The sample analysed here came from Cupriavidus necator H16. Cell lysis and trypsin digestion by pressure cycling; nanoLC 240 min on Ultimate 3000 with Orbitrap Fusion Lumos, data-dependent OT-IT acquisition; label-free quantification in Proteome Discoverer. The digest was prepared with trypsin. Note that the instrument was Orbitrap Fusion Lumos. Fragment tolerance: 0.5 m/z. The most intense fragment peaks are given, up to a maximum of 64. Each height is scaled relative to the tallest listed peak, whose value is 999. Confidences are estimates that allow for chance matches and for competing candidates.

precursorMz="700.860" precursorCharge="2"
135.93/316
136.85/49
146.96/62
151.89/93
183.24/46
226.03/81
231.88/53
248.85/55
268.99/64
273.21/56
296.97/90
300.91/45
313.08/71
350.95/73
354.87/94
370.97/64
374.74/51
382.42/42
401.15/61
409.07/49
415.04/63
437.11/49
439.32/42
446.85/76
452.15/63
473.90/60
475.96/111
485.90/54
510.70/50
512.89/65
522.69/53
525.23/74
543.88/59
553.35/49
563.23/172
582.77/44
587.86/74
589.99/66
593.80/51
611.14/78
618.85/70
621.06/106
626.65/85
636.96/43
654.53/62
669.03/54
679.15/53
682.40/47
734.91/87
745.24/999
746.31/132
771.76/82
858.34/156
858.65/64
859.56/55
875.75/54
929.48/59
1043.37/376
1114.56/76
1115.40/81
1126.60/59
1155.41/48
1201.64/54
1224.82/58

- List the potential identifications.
  GAASANAIPETATAR
ID confidence: 0.99

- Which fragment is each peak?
  745.24 (y7); 1043.37 (y10); 858.34 (y8); 746.31 (y7 iso1); 1114.56 (y11); 525.23 (b7-H2O); 268.99 (b4-H2O); 401.15 (y4-NH3); 929.48 (y9); 1201.64 (y12); 1155.41 (b13)

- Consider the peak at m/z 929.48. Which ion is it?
  mz=929.48; ion=y9; description=the last 9 residues (AIPETATAR), charge 1+

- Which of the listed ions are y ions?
  y7, y8, y9, y10, y11 and y12.

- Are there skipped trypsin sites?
  The peptide contains none.

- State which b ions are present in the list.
  b13.